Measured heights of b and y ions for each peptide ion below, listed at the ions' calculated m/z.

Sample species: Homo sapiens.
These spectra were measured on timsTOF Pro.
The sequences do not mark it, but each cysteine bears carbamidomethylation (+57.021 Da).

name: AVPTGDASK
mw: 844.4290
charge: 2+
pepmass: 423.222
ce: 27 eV
ms2:
  234.145: 98  # y2
  305.182: 82  # y3
  420.209: 43  # y4
  477.230: 33  # y5
  578.278: 100  # y6
  675.331: 71  # y7

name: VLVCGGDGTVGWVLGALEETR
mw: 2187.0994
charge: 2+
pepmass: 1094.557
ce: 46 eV
ms2:
  529.280: 61  # b5
  534.252: 100  # y4
  586.302: 25  # b6
  647.336: 53  # y5
  701.329: 40  # b7
  718.373: 44  # y6
  758.350: 28  # b8
  775.394: 64  # y7
  859.398: 45  # b9
  888.479: 37  # y8
  958.466: 66  # b10
  987.547: 45  # y9
  1015.488: 30  # b11
  1173.626: 16  # y10
  1230.648: 23  # y11
  1300.635: 28  # b13
  1413.719: 26  # b14

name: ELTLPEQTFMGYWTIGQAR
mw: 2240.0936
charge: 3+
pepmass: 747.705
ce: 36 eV
ms2:
  344.182: 100  # b3
  374.215: 76  # y3
  645.368: 47  # y6
  831.447: 91  # y7
  1051.532: 73  # y9
  1182.572: 69  # y10

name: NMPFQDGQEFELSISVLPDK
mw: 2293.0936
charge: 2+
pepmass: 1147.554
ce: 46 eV
ms2:
  246.091: 100  # b2
  359.193: 45  # y3
  472.277: 55  # y4
  658.377: 44  # y6
  733.297: 28  # b6
  771.461: 40  # y7
  858.493: 73  # y8
  971.577: 49  # y9
  1247.688: 33  # y11
  1504.789: 31  # y13

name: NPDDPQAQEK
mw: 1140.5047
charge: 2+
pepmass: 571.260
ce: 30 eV
ms2:
  404.214: 100  # y3
  475.251: 56  # y4
  700.362: 81  # y6
  815.389: 68  # y7
  930.416: 34  # y8

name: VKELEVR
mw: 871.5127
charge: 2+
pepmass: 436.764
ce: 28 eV
ms2:
  274.187: 27  # y2
  357.213: 22  # b3
  403.230: 20  # y3
  516.314: 55  # y4
  599.340: 30  # b5
  645.357: 100  # y5
  698.408: 19  # b6
  773.452: 69  # y6

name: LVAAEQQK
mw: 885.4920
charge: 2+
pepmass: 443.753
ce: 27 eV
ms2:
  275.171: 100  # y2
  532.273: 69  # y4
  603.310: 40  # y5
  674.347: 48  # y6
  773.415: 41  # y7

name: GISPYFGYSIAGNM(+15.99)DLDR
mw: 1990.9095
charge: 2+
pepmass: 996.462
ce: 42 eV
ms2:
  518.257: 100  # y4
  665.329: 72  # b6
  722.351: 84  # b7
  836.357: 67  # y7
  885.414: 46  # b8
  907.394: 58  # y8
  1020.478: 9  # y9
  1107.510: 65  # y10
  1156.567: 63  # b11

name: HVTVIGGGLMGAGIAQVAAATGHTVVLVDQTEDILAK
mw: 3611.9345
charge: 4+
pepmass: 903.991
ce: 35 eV
ms2:
  218.150: 22  # y2
  331.234: 17  # y3
  332.692: 28  # b7++
  417.745: 26  # b9++
  437.251: 19  # b4
  444.318: 16  # y4
  459.251: 19  # y8++
  483.266: 20  # b10++
  511.776: 43  # b11++
  516.764: 20  # y9++
  547.295: 41  # b12++
  550.335: 14  # b5
  559.345: 21  # y5
  566.298: 29  # y10++
  575.805: 17  # b13++
  607.356: 17  # b6
  622.840: 37  # y11++
  632.348: 44  # b14++
  664.378: 9  # b7
  667.866: 37  # b15++
  672.374: 29  # y12++
  688.388: 38  # y6
  721.399: 68  # b8
  731.895: 25  # b16++
  772.432: 28  # y14++
  781.430: 48  # b17++
  789.435: 26  # y7
  816.948: 15  # b18++
  834.483: 98  # b9
  852.467: 16  # b19++
  869.473: 14  # y16++
  917.494: 28  # y8
  919.997: 36  # y17++
  938.509: 14  # b21++
  955.515: 17  # y18++
  965.524: 33  # b10
  991.034: 40  # y19++
  1022.545: 27  # b11
  1026.552: 58  # y20++
  1032.521: 52  # y9
  1035.549: 17  # b23++
  1076.086: 15  # y21++
  1086.073: 16  # b24++
  1093.582: 4  # b12
  1131.589: 26  # y10
  1135.607: 25  # b25++
  1140.116: 43  # y22++
  1150.604: 28  # b13
  1175.634: 100  # y23++
  1185.142: 23  # b26++
  1232.176: 15  # y24++
  1241.684: 23  # b27++
  1244.673: 17  # y11
  1260.687: 17  # y25++
  1263.688: 22  # b14
  1291.218: 21  # b28++
  1296.206: 32  # y26++
  1324.716: 46  # y27++
  1334.725: 13  # b15
  1343.742: 7  # y12
  1348.731: 13  # b29++
  1390.237: 7  # y28++
  1446.779: 6  # y29++
  1462.783: 4  # b16

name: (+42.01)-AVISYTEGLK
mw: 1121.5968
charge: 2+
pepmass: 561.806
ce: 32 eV
ms2:
  260.197: 47  # y2
  413.239: 74  # b4
  547.309: 63  # y5
  797.404: 100  # y7
  910.488: 8  # y8